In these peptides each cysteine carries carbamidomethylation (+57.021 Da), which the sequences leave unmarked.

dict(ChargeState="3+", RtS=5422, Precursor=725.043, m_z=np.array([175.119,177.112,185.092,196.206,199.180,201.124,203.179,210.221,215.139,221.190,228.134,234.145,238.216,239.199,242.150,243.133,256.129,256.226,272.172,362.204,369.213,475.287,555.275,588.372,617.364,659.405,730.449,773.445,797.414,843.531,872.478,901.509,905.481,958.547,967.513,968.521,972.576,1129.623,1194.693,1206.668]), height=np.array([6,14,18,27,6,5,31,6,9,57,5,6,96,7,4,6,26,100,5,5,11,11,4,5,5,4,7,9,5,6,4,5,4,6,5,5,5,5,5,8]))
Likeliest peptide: [+42.0106]-AAAIEGVFNEDLQNAILQSK [0.99]
Modified residues: acetylation on the N-terminus
Molecular formula: C95H153N25O33
Calculated monoisotopic mass: 2172.1063 Da
Backbone bonds with an ion: 12 of 19
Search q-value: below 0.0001
Neutral mass: 2172.107 Da
Fragment matches: 234.145 = y2; 362.204 = y3; 475.287 = y4; 588.372 = y5; 659.405 = y6; 773.445 = y7; 901.509 = y8; 1129.623 = y10; 185.092 = b2; 256.129 = b3; 369.213 = b4; 555.275 = b6; 228.134 = a3

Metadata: Organism of origin: Nasonia vitripennis. Protease: trypsin. Measurements were performed with Q Exactive HF as the instrument.